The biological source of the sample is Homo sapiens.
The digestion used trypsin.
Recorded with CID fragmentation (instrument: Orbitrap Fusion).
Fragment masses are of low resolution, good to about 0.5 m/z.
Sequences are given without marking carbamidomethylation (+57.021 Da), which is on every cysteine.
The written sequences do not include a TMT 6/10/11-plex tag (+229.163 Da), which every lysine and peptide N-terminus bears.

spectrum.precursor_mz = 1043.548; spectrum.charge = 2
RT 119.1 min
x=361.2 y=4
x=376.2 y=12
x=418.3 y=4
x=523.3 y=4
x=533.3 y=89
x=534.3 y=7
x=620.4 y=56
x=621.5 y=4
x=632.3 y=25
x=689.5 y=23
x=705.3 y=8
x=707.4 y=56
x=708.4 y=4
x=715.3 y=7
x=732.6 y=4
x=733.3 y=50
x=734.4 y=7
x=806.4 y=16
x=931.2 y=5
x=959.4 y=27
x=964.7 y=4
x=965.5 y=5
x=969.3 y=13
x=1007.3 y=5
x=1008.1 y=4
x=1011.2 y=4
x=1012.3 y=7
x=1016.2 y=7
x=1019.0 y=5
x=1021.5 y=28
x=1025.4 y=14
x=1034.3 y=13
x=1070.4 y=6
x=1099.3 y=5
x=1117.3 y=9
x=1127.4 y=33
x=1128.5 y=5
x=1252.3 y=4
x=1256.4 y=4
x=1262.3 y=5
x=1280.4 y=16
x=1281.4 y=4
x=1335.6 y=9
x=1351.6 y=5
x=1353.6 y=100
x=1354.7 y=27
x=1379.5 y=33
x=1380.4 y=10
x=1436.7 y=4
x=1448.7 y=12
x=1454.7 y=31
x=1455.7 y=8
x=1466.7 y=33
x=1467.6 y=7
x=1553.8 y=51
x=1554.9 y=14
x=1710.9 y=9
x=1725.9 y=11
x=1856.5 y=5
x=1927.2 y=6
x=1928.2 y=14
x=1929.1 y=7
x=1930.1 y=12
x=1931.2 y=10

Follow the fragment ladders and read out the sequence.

The precursor ion at m/z 1043.548 carries charge 2+, so its neutral mass is 2085.081 Da.

y series from the C-terminal end, starting value H2O + H+ (19.018):
y1 376.2: +357.2 = K(+229.16)
y2 523.3: +147.1 = F
y3 620.4: +97.1 = P
y4 707.4: +87.0 = S
y5 806.4: +99.0 = V
y6 969.3: +162.9 = Y
y7 1070.4: +101.1 = T
y8 1127.4: +57.0 = G
y10 1353.6: +226.2 = a gap (could be E + P, or L/I + L/I, in either order)
y11 1454.7: +101.1 = T
y12 1553.8: +99.1 = V
y14 1725.9: +172.1 = a gap (could be A + T, or D + G, in either order)
The whole peptide (MH+) lies 360.2 above the last y ion, matching M with the terminal +229.16

b ions in order from the N-terminus, measured from a proton (1.007):
b1 361.2: +360.2 = M with the terminal +229.16
b2 418.3: +57.1 = G
b3 533.3: +115.0 = D
b4 632.3: +99.0 = V
b5 733.3: +101.0 = T
b7 959.4: +226.1 = a gap (could be E + P, or L/I + L/I, in either order)
b 1379.5: +420.1 = a gap, left open
b 1466.7: +87.2 = S
b 1710.9: +244.2 = a gap (could be D + E, or F + P, or L/I + M, or M(+15.99) + P, in either order)
Difference between MH+ less water and the last b ion: 357.2 = K(+229.16)

From these steps alone: MGDVT[gap 226.1]GTYVSPFK.

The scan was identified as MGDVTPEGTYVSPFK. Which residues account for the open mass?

226.1 = PE (calculated 226.095)
Whole peptide: calculated 2085.086 Da, measured 2085.081.

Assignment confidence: 99%
Fragment assignments:
- 361.2: b1
- 376.2: y1
- 418.3: b2
- 523.3: y2
- 533.3: b3
- 534.3: b3 M+1
- 620.4: y3
- 621.5: y3 M+1
- 632.3: b4
- 705.3: a5
- 707.4: y4
- 708.4: y4 M+1
- 715.3: b5-H2O
- 733.3: b5
- 734.4: b5 M+1
- 806.4: y5
- 959.4: b7
- 969.3: y6
- 1034.3: precursor-H2O++
- 1070.4: y7
- 1127.4: y8
- 1128.5: y8 M+1
- 1351.6: a11
- 1353.6: y10
- 1354.7: y10 M+1
- 1379.5: b11
- 1380.4: b11 M+1
- 1436.7: y11-H2O
- 1448.7: b12-H2O
- 1454.7: y11
- 1455.7: y11 M+1
- 1466.7: b12
- 1467.6: b12 M+1
- 1553.8: y12
- 1554.9: y12 M+1
- 1710.9: b14
- 1725.9: y14